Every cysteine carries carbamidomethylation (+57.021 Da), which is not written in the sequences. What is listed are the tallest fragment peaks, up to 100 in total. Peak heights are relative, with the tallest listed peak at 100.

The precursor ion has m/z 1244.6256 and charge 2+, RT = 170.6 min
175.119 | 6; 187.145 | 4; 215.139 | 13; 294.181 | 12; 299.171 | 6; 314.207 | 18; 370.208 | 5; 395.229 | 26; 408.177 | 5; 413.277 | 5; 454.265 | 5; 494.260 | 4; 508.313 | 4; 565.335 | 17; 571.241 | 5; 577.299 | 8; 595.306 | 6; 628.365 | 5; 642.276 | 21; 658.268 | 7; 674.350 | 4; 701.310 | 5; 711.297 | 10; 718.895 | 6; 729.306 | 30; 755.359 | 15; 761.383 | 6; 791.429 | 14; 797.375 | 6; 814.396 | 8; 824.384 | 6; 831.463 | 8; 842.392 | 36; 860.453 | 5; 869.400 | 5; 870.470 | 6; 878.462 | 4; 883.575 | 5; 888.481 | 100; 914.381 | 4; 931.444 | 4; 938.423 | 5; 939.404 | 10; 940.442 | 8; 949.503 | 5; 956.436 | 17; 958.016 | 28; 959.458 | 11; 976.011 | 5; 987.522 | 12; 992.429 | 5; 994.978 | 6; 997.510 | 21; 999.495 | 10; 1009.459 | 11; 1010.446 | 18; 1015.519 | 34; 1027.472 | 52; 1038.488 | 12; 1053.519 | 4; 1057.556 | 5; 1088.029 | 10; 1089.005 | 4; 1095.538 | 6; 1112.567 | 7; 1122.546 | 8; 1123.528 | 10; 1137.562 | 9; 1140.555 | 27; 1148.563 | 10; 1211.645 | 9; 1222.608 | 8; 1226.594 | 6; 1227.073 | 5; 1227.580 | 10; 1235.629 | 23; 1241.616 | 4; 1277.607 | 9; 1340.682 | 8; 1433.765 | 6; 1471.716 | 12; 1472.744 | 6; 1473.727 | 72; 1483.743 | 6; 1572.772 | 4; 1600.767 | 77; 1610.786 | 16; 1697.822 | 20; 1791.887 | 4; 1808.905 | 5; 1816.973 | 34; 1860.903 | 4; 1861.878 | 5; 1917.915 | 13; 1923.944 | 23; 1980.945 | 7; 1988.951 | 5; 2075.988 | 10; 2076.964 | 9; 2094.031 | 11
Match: TLVVSAGYSHPVEMEPPEGITFK (confidence 0.99)
Mods: none
Theoretical neutral mass: 2487.2356 Da
Error: +0.4 ppm
Explained intensity: 53%
Backbone bonds with an ion: 19 of 22
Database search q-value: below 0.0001
Assigned peaks: 294.181 y2 | 395.229 y3 | 508.313 y4 | 565.335 y5 | 888.481 y8 | 1148.563 y10 | 1277.607 y11 | 1473.727 y13 | 1610.786 y14 | 1860.903 y16 | 1917.915 y17 | 959.458 y17(2+) | 1988.951 y18 | 994.978 y18(2+) | 2075.988 y19 | 1038.488 y19(2+) | 1088.029 y20(2+) | 1137.562 y21(2+) | 215.139 b2 | 314.207 b3 | 413.277 b4 | 628.365 b7 | 791.429 b8 | 878.462 b9 | 1015.519 b10 | 1112.567 b11 | 1211.645 b12 | 1340.682 b13 | 1471.716 b14 | 1600.767 b15 | 1697.822 b16 | 1980.945 b19 | 2094.031 b20 | 870.470 y8-H2O | 860.453 b9-H2O | 997.510 b10-H2O | 187.145 a2 | 987.522 a10 | 1572.772 a15 | 1235.629 prec-H2O(2+) | 494.260 internal PPEGI | 595.306 internal PPEGIT

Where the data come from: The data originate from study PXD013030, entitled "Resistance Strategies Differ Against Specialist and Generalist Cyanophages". Protease: trypsin. Recorded with HCD fragmentation (instrument: Q Exactive).